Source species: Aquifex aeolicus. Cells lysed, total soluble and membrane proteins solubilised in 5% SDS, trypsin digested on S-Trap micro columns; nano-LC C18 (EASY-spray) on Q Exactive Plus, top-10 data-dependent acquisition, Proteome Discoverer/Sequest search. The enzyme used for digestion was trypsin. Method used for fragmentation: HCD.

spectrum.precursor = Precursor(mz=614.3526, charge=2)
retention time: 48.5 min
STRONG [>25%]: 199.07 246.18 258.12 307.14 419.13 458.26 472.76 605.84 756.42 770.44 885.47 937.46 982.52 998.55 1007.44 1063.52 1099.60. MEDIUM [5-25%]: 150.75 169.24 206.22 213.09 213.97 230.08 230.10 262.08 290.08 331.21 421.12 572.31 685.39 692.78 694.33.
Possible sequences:
  KTLEALNPDVK [firm, 99%]
Mods: none
Chemical formula: C54H94N14O18
Calculated monoisotopic mass: 1226.6871 Da
Mass error: +2.9 ppm
Matched intensity: 58%
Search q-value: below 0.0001
Protein's organism: Aquifex aeolicus
Precursor neutral mass: 1226.691 Da
Order not fixed by the main ion series: P8-D9, V10-K11
Assignments:
- 246.18: y2
- 458.26: y4
- 572.31: y5
- 685.39: y6
- 756.42: y7
- 885.47: y8
- 998.55: y9
- 1099.60: y10
- 770.44: b7
- 982.52: b9
- 605.84: prec-NH3^2+
- 213.09: int(PD)